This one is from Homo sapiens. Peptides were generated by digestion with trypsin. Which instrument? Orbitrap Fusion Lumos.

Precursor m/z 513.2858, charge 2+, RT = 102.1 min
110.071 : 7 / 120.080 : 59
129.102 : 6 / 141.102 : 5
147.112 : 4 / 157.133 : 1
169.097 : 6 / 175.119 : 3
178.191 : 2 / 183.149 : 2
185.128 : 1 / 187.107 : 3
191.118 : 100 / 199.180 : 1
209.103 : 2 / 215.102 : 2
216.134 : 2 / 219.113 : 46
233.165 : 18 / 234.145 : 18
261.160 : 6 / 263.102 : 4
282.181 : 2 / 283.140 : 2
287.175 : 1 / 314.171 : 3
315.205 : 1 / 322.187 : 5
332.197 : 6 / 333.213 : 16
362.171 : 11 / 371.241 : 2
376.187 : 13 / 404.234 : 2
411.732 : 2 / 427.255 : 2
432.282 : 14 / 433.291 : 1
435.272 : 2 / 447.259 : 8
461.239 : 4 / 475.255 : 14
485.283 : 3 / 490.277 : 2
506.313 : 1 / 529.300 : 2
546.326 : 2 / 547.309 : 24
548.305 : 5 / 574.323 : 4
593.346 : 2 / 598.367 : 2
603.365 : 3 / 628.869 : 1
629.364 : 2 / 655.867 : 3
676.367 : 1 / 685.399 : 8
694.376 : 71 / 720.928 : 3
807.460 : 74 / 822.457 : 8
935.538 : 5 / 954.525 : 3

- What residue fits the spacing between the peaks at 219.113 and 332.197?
  A residue mass of 113.084, that of leucine or isoleucine (L/I), matches the observed gap of 113.084.

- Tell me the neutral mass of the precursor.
  Neutral mass: 1024.557 Da; formula: (m/z − 1.00728) × 2.

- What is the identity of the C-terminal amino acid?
  Lysine (K).

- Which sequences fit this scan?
  AFLFDVVSK - 0.99

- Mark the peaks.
  120.08 → Imm-F
129.10 → y1-H2O
147.11 → y1
169.10 → internal-VS-H2O
187.11 → internal-VS
191.12 → a2
215.10 → internal-DV
216.13 → y2-H2O
219.11 → b2
233.17 → internal-FL-CO
234.15 → y2
261.16 → internal-FL
263.10 → internal-FD
314.17 → internal-DVV
315.21 → y3-H2O
332.20 → b3
333.21 → y3
362.17 → internal-FDV
376.19 → internal-LFD
404.23 → y7++
432.28 → y4
461.24 → internal-FDVV
475.26 → internal-LFDV
529.30 → y5-H2O
547.31 → y5
676.37 → y6-H2O
694.38 → y6
807.46 → y7
954.53 → y8